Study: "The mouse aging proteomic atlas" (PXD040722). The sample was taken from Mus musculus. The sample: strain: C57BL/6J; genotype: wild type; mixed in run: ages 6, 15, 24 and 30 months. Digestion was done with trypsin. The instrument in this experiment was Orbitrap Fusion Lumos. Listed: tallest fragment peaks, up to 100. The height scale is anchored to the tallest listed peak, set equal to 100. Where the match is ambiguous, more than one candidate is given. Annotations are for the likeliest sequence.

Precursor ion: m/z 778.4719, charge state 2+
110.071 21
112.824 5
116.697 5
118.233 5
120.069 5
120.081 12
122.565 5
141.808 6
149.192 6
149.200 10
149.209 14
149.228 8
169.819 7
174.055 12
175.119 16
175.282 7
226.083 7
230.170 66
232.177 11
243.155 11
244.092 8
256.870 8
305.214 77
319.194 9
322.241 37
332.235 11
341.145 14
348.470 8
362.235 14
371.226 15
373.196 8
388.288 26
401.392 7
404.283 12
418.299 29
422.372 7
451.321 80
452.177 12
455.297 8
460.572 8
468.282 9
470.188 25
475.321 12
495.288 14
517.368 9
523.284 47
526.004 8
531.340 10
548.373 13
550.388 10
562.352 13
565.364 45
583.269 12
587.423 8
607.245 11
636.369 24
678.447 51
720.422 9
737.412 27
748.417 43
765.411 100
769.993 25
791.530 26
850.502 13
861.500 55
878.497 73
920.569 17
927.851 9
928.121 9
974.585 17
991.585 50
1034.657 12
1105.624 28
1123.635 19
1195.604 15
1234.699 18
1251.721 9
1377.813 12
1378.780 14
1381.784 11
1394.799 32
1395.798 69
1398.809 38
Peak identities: y1 451.321, y2 565.364, y3 678.447, y4 791.530, y5 920.569, b1 523.284, b2 636.369, b3 765.411, b4 878.497, b5 991.585, b6 1105.624, a1 495.288, a3 737.412, a4 850.502, intact tag 305.214
Candidate sequences:
  (+304.21)-W(+31.99)LEILNK(+304.21) (highly likely)
Mods: a TMTpro tag on the N-terminus, dioxidation on W1 and a TMTpro tag on K7; Calculated mass: 1554.9267 Da; Mass error: +1.7 ppm; Bonds covered: 6 of 6; Protein match: Rho guanine nucleotide exchange factor 28 (Arhgef28, P97433); Protein's organism: Mus musculus; Neutral mass: 1554.929 Da; Stretches of unproven order: none